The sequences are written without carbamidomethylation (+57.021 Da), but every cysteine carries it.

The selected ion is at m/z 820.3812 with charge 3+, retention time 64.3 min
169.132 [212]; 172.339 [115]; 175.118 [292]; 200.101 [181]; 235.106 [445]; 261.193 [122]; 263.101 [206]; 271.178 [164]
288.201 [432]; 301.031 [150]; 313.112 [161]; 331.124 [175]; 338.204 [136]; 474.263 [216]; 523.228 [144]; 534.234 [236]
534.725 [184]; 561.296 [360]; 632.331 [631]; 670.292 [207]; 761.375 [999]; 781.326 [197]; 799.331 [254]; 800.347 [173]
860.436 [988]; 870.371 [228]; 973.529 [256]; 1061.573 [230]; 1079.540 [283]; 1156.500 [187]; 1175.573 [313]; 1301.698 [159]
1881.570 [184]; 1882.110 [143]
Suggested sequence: EAANHFEAQSAQDSLVEASGELR, probability 99%
Formula: C102H159N31O40 | Calculated monoisotopic mass: 2458.1361 Da | Precursor error: -5.8 ppm | Bonds covered: 14 of 22 | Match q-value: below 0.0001 | From protein: Fumarate hydratase class II (fumC, A0A0K2GC26) | Order not shown by the fragments: E1-H5, Q9-A11, D13-S14, G20-E21
Peak assignments:
175.118,y1
200.101,internal AQ
271.178,y2-NH3
288.201,y2
313.112,internal QDS-H2O
331.124,internal QDS
474.263,y4
523.228,b5
534.234,b10-H2O++
534.725,b10-NH3++
561.296,y5
632.331,y6
670.292,b6
761.375,y7
781.326,b7-H2O
799.331,b7
800.347,b15++
860.436,y8
870.371,b8
973.529,y9
1156.500,b11
1175.573,y11

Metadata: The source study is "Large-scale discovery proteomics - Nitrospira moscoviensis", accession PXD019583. The sample was prepared from Nitrospira moscoviensis. Conditions of this sample: run type: fraction series; strain: M-1; genome: NZ_CP011801.1; material: cells; medium: NOB mineral salts medium with nitrite; setting: membrane bioreactor, steady state; extract: soluble protein fraction, high pH reversed-phase fractionated; fraction: high pH fraction 8. Cleaved with trypsin. Data acquired on Q Exactive.